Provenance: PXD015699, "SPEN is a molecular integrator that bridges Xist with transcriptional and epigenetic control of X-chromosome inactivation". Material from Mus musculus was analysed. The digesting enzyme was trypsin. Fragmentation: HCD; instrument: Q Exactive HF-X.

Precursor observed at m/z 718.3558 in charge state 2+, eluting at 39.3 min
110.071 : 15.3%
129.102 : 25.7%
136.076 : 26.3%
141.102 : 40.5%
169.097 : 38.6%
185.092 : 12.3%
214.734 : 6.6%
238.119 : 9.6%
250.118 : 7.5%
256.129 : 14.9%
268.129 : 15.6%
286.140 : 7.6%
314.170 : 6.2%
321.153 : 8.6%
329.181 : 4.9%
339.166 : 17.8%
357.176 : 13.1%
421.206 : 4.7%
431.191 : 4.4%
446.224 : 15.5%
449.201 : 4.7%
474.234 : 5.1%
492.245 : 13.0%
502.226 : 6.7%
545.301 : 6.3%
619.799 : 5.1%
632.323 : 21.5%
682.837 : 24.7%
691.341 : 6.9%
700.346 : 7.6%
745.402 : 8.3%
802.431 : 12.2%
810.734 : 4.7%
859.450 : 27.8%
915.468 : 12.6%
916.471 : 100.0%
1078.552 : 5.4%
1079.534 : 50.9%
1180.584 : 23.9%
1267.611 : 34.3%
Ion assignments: {"446.224": "y4", "632.323": "y6 +SV", "745.402": "y7 +L", "802.431": "y8 +G", "859.450": "y9 +G", "916.471": "y10 +G", "1079.534": "y11 +Y", "1180.584": "y12 +T", "1267.611": "y13 +S", "682.837": "y14++ +P", "169.097": "b2 +AP", "256.129": "b3 +S", "357.176": "b4 +T", "238.119": "b3-H2O", "339.166": "b4-H2O", "502.226": "b5-H2O", "141.102": "a2", "329.181": "a4", "185.092": "internal-PS", "268.129": "internal-PST-H2O", "286.140": "internal-PST", "449.201": "internal-PSTY", "136.076": "imm. Y"}
Peptide call: APSTYGGGLSVSSSR[+10.0083]
Match confidence: very high
Elemental formula: C53[13C]6H96N14[15N]4O23 | Calculated monoisotopic mass: 1434.6978 Da | Precursor error: -0.6 ppm | Share of listed intensity explained: 79% | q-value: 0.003 | From protein: Keratin, type I cytoskeletal 14 (KRT14, P02533) | Protein positions: 42-56 | Precursor neutral mass: 1434.697 Da